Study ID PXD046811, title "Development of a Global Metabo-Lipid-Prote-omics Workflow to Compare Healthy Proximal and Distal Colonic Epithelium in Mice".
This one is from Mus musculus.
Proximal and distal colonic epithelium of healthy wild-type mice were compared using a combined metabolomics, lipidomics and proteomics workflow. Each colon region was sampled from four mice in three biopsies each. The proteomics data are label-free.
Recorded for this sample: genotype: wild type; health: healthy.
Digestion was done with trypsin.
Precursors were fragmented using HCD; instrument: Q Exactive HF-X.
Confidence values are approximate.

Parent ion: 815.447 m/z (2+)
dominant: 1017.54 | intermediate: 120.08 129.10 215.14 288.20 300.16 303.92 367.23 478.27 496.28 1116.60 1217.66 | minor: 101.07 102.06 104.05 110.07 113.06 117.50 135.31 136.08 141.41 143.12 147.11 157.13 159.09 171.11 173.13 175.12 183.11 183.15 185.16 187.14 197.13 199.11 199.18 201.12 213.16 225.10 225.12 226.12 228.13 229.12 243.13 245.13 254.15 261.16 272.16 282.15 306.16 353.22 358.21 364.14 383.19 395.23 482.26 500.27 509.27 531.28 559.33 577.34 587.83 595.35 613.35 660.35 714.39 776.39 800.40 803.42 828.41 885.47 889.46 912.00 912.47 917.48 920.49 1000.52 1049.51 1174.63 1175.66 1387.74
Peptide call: EIGLTVPFLEQDLR - 0.99
Molecular formula: C74H120N18O23; Calculated mass: 1628.8774 Da; Cleavages seen: 9 of 13; Protein's organism: Mus musculus
Assignments:
101.07	imm Q
102.06	a1+
120.08	imm F
143.12	internal-IG-CO
171.11	internal-IG
173.13	internal-TV-CO
175.12	y1+
183.11	internal-TV-H2O
197.13	internal-VP
201.12	internal-TV
215.14	a2+
225.12	b2-H2O+
229.12	internal-DL
243.13	b2+
245.13	internal-PF
261.16	internal-FL
272.16	a3+
282.15	b3-H2O+
288.20	y2+
300.16	b3+
358.21	internal-PFL
395.23	b4-H2O+
496.28	b5-H2O+
500.27	y8-H2O++
509.27	y8++
531.28	y4+
595.35	b6-H2O+
613.35	b6+
920.49	y7+
1000.52	y8-NH3+
1017.54	y8+
1116.60	y9+
1217.66	y10+